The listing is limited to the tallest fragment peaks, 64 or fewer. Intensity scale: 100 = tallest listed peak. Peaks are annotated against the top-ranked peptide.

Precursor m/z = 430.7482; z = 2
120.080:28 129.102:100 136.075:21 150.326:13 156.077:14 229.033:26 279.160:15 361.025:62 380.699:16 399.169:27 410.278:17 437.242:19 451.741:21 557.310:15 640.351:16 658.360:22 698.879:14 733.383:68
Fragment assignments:
410.278: b4
557.310: b5 +M[Oxidation]
279.160: b5++
658.360: b6 +T
640.351: b6-H2O
Top candidate: KIPAM[Oxidation]TIA (high)
Modified residues: oxidation on M5; Molecular formula: C38H69N9O11S; Calculated monoisotopic mass: 859.4837 Da; Mass error: -2.2 ppm; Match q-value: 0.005; Protein: 60 kDa heat shock protein, mitochondrial (HSPD1, P10809); Residues: 473-480; Taxon: Homo sapiens; Measured neutral mass: 859.482 Da

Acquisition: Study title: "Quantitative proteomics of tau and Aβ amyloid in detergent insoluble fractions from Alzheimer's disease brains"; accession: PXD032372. The biological source of the sample is Homo sapiens. Sample conditions: material: frontal cortex; clinical group: Alzheimer's disease. Enzyme: Lys-N. The instrument was Orbitrap Eclipse, and the fragmentation method was HCD.